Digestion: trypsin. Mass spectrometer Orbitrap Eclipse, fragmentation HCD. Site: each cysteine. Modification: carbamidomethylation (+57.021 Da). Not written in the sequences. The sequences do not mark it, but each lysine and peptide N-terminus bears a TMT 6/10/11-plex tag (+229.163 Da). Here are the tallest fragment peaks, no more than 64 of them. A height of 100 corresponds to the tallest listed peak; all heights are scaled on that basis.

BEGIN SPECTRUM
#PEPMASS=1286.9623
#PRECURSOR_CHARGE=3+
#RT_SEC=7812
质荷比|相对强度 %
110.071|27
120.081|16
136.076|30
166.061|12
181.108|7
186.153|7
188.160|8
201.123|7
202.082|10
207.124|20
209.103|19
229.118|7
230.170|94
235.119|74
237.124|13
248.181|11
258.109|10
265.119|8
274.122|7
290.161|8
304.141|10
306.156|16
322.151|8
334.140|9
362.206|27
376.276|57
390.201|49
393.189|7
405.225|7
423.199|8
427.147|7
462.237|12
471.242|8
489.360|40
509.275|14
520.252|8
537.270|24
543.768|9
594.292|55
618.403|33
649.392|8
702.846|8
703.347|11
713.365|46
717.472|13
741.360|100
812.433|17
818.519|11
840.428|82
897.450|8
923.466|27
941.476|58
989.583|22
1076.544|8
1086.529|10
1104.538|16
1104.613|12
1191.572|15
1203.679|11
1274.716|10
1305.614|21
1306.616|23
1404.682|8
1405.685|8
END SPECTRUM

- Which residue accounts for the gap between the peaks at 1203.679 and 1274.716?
  The peaks are 71.037 apart, matching alanine (A) with residue mass 71.037.

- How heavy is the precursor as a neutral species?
  Take the m/z, subtract 1.00728, multiply what remains by 3, and you get 3857.865 Da.

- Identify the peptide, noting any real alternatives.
  1. CFGFVTYSNVEEADAAMAASPHAVDGNTVELK | very strong

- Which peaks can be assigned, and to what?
  m/z 110.071: Imm-H
m/z 120.081: Imm-F
m/z 136.076: Imm-Y
m/z 181.108: internal-HA-CO
m/z 201.123: internal-VT
m/z 202.082: internal-SN
m/z 207.124: internal-PH-CO
m/z 209.103: internal-HA
m/z 229.118: internal-VE
m/z 230.170: whole tag
m/z 235.119: internal-PH
m/z 237.124: internal-TY-CO
m/z 258.109: internal-ADA
m/z 265.119: internal-TY
m/z 274.122: internal-AAM
m/z 304.141: internal-SPH-H2O
m/z 306.156: internal-PHA
m/z 322.151: internal-SPH
m/z 362.206: a1
m/z 376.276: y1
m/z 390.201: b1
m/z 393.189: internal-ASPH
m/z 405.225: internal-PHAV
m/z 423.199: internal-HAVD
m/z 489.360: y2
m/z 509.275: a2
m/z 520.252: internal-PHAVD
m/z 537.270: b2
m/z 594.292: b3
m/z 618.403: y3
m/z 713.365: a4
m/z 717.472: y4
m/z 741.360: b4
m/z 812.433: a5
m/z 818.519: y5
m/z 840.428: b5
m/z 923.466: b6-H2O
m/z 941.476: b6
m/z 989.583: y7
m/z 1076.544: a7
m/z 1086.529: b7-H2O
m/z 1104.538: b7
m/z 1104.613: y8
m/z 1191.572: b8
m/z 1203.679: y9
m/z 1274.716: y10
m/z 1305.614: b9
m/z 1306.616: b9 13C
m/z 1404.682: b10
m/z 1405.685: b10 13C

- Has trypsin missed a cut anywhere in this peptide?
  Zero missed sites.

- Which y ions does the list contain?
  y1, y2, y3, y4, y5, y7, y8, y9 and y10.